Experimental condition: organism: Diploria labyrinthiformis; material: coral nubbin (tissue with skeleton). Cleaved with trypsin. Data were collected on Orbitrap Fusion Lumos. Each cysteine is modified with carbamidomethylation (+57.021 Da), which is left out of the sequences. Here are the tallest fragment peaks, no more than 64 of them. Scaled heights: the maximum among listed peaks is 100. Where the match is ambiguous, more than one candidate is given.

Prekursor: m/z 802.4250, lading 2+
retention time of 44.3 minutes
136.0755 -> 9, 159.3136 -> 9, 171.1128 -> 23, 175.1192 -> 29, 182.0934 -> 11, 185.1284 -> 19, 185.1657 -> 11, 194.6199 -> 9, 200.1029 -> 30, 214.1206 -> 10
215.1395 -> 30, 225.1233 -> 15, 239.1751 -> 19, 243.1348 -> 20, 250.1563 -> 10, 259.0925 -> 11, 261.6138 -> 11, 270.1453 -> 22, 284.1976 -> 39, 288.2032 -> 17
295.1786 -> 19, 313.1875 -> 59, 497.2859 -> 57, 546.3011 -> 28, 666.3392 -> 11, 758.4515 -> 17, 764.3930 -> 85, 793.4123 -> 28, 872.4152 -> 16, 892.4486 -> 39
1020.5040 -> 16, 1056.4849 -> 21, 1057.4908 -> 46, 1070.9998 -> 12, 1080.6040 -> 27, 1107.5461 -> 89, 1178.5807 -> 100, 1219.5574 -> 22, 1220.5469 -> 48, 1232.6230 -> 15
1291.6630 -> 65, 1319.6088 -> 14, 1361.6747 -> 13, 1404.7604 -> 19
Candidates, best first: {"QALLASQQPSYELR": "probable, 90%"}
Modified residues: none
Elemental formula: C70H114N20O23
Theoretical neutral mass: 1602.8366 Da
Error: -0.7 ppm
Intensity explained: 55%
Bond coverage: 9 of 13
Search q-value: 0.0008
Measured neutral mass: 1602.835 Da
Marked peaks:
136.0755 → Y immonium
175.1192 → y1
182.0934 → b2-H2O
185.1284 → internal AL
200.1029 → b2
215.1395 → internal EL-CO
225.1233 → internal EL-H2O
243.1348 → internal EL
288.2032 → y2
295.1786 → b3-H2O
313.1875 → b3
764.3930 → y6
892.4486 → y7
1020.5040 → y8
1107.5461 → y9
1178.5807 → y10
1291.6630 → y11
1404.7604 → y12